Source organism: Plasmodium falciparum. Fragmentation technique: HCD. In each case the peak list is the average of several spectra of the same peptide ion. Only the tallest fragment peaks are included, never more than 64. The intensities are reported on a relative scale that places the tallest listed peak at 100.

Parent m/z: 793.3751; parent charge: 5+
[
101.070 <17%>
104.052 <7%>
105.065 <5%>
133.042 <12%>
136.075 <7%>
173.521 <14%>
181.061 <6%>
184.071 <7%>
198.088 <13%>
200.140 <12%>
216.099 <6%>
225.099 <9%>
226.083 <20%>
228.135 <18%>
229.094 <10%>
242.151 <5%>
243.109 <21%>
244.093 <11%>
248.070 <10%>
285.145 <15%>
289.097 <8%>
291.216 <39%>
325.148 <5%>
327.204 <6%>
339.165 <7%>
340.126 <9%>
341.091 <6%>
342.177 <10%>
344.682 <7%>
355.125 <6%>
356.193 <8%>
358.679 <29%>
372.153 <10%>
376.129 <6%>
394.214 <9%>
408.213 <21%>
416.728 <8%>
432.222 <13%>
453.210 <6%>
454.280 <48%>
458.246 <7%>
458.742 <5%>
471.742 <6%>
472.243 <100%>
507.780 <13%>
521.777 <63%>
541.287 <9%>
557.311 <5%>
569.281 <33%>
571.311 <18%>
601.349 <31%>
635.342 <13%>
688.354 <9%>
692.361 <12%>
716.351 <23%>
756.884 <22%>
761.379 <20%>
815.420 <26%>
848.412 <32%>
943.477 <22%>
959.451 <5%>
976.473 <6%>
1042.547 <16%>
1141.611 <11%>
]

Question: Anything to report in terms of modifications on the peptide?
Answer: Yes (an iTRAQ 4-plex tag on the N-terminus, oxidation on M13, carbamidomethylation on C23, carbamidomethylation on C27 and an iTRAQ 4-plex tag on K30).

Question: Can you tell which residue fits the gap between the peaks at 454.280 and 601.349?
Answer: Peak-to-peak difference 147.069; matches phenylalanine (F), residue mass 147.068.

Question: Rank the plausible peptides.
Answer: (itraq4)-GTEHFVQVVQNEM(ox)QNLQNNLQSC(cam)QQSC(cam)FYK(itraq4)
Estimated confidence: high, 99%

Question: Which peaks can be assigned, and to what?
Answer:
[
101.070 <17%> [immonium Q]
104.052 <7%> [immonium M]
105.065 <5%> [?]
133.042 <12%> [immonium C(cam)]
136.075 <7%> [immonium Y]
173.521 <14%> [?]
181.061 <6%> [?]
184.071 <7%> [?]
198.088 <13%> [int. QS-H2O]
200.140 <12%> [int. VQ-CO]
216.099 <6%> [int. QS]
225.099 <9%> [?]
226.083 <20%> [int. NE-H2O]
228.135 <18%> [int. VQ]
229.094 <10%> [int. NN]
242.151 <5%> [int. LQ]
243.109 <21%> [int. QN]
244.093 <11%> [int. NE]
248.070 <10%> [int. SC(cam)]
285.145 <15%> [b4^2+]
289.097 <8%> [int. C(cam)Q]
291.216 <39%> [y1]
325.148 <5%> [?]
327.204 <6%> [int. VQV]
339.165 <7%> [?]
340.126 <9%> [?]
341.091 <6%> [?]
342.177 <10%> [int. VQN]
344.682 <7%> [?]
355.125 <6%> [?]
356.193 <8%> [int. QNL]
358.679 <29%> [b5^2+]
372.153 <10%> [int. QNE]
376.129 <6%> [int. QSC(cam)]
394.214 <9%> [?]
408.213 <21%> [b6^2+]
416.728 <8%> [?]
432.222 <13%> [b3]
453.210 <6%> [?]
454.280 <48%> [y2]
458.246 <7%> [?]
458.742 <5%> [?]
471.742 <6%> [?]
472.243 <100%> [b7^2+]
507.780 <13%> [?]
521.777 <63%> [b8^2+]
541.287 <9%> [a4]
557.311 <5%> [?]
569.281 <33%> [b4]
571.311 <18%> [b9^2+]
601.349 <31%> [y3]
635.342 <13%> [b10^2+]
688.354 <9%> [a5]
692.361 <12%> [b11^2+]
716.351 <23%> [b5]
756.884 <22%> [b12^2+]
761.379 <20%> [y4]
815.420 <26%> [b6]
848.412 <32%> [y5]
943.477 <22%> [b7]
959.451 <5%> [y6-NH3]
976.473 <6%> [y6]
1042.547 <16%> [b8]
1141.611 <11%> [b9]
]

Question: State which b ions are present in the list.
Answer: b3, b4, b5, b6, b7, b8, b9, b10, b11 and b12.

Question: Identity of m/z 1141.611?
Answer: m/z 1141.611 is labelled b9, which refers to the first 9 residues (GTEHFVQVV), charge 1+.